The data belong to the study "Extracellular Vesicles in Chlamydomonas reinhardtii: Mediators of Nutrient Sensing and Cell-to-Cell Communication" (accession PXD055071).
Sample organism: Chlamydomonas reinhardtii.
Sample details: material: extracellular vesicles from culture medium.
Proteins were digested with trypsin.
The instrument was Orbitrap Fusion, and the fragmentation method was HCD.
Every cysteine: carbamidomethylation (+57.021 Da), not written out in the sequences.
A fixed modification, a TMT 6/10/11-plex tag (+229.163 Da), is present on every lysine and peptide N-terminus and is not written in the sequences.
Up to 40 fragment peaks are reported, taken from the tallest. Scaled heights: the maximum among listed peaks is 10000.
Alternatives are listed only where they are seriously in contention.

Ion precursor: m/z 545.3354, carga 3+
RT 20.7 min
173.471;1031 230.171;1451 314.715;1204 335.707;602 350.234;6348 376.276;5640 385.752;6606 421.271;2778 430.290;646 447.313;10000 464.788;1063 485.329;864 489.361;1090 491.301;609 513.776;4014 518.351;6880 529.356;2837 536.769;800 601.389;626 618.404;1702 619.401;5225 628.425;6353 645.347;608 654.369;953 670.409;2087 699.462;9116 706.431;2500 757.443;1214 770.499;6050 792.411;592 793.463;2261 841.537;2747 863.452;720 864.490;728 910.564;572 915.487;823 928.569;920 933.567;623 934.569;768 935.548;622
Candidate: SIVVAAASSTAAK, near certain, 99%
Mods: only the fixed ones; Elemental formula: C66[13C]8H130N16[15N]2O22; Calculated monoisotopic mass: 1632.9816 Da; Explained intensity: 62%; Observed mass: 1632.984 Da; Order not fixed by the main ion series: S1-I2
Fragment annotation:
230.171 whole tag
376.276 y_1
430.290 b_2
447.313 y_2
518.351 y_3
529.356 b_3
601.389 y_4-H2O
619.401 y_4
628.425 b_4
699.462 b_5
706.431 y_5
770.499 b_6
793.463 y_6
841.537 b_7
910.564 b_8-H2O
928.569 b_8